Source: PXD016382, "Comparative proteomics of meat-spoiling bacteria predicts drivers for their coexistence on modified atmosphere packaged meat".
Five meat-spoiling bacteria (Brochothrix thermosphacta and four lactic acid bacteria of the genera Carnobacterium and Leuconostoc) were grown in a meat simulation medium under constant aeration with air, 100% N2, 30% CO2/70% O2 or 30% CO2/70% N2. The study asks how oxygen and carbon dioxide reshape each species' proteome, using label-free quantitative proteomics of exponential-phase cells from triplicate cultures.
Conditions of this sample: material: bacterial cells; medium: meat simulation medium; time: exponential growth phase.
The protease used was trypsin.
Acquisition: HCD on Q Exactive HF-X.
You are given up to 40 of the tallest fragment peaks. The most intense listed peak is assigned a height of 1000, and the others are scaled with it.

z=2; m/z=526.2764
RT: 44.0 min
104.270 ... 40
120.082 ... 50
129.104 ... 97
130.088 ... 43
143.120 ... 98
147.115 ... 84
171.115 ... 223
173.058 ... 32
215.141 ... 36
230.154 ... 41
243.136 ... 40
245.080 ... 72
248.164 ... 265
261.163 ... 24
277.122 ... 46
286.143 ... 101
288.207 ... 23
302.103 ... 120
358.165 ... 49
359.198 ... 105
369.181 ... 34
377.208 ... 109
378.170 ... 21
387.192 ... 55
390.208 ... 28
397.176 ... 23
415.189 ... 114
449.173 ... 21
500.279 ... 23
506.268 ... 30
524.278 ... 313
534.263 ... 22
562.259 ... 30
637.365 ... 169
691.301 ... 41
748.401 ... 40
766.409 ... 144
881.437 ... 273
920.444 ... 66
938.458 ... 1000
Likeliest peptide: IGDEIFETK
Probability correct: 99%
Elemental formula: C47H74N10O17; Calculated monoisotopic mass: 1050.5233 Da; Error: +14.2 ppm; Bond coverage: 8 of 8; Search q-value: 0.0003; Protein match: UDP-N-acetylmuramoyl-L-alanyl-D-glutamate--2,6-diaminopimelate ligase (murE, A0AAW8RCS5); Position in protein: 142-150
Interpreted peaks: y1 (147.115), y2 (248.164), y3 (377.208), y4 (524.278), y5 (637.365), y6 (766.409), y7 (881.437), y8 (938.458), b2 (171.115), b3 (286.143), b4 (415.189), y1-H2O (129.104), y1-NH3 (130.088), y2-H2O (230.154), y3-H2O (359.198), y4-H2O (506.268), y6-H2O (748.401), y8-H2O (920.444), b4-H2O (397.176), a2 (143.120), a4 (387.192), internal GD (173.058), internal EI-CO (215.141), internal EI (243.136), internal DE (245.080), internal IF (261.163), internal FE (277.122), internal GDE (302.103), internal DEI (358.165), internal FET (378.170), internal EIF (390.208), immonium F (120.082)